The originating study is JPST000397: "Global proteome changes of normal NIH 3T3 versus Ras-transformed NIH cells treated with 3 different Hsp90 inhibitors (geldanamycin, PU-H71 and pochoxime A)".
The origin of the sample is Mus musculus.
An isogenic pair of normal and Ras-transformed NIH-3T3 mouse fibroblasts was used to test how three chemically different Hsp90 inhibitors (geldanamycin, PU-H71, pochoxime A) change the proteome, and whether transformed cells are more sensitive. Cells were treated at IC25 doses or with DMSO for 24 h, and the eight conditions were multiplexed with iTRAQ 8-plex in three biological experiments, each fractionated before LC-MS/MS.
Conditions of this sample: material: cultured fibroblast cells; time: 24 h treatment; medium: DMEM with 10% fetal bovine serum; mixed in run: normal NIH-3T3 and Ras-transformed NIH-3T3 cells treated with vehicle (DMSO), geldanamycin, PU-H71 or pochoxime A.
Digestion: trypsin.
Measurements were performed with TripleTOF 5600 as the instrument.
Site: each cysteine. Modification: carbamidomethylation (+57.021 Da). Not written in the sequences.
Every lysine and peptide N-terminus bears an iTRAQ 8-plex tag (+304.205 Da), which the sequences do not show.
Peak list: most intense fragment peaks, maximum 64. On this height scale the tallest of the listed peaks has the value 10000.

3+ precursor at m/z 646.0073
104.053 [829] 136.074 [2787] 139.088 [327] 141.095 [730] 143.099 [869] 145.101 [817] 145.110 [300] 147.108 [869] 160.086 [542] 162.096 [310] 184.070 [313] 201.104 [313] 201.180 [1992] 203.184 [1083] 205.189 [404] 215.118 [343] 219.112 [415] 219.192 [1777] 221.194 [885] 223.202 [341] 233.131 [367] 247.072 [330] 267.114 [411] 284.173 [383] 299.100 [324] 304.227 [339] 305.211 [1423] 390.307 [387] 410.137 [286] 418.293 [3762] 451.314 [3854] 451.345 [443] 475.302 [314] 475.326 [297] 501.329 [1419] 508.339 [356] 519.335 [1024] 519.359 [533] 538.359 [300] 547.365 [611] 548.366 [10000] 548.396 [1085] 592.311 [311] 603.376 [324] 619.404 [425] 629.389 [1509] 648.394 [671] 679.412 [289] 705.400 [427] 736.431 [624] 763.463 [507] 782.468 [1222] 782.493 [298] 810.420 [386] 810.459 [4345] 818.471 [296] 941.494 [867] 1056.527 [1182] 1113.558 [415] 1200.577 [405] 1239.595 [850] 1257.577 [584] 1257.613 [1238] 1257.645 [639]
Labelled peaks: 451.314 y1 +K, 548.366 y2 +P, 679.412 y3 +M, 736.431 y4 +G, 418.293 b1 +L, 519.335 b2 +T, 810.459 b4 +QY, 941.494 b5 +M, 1056.527 b6 +D, 1113.558 b7 +G, 1200.577 b8 +S, 1257.613 b9 +G, 501.329 b2-H2O, 629.389 b3-H2O, 1239.595 b9-H2O, 390.307 a1, 619.404 a3, 782.468 a4, 247.072 MD internal, 410.137 YMD internal, 104.053 immonium M, 136.074 immonium Y, 305.211 cleaved tag
What it could be: {"LTQYMDGSGMPK": 0.99}
Calculated mass: 1935.0055 Da
Precursor error: -2.8 ppm
Matched intensity: 63%
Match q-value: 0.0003
Organism: Mus musculus
Order taken from the database: Q3-Y4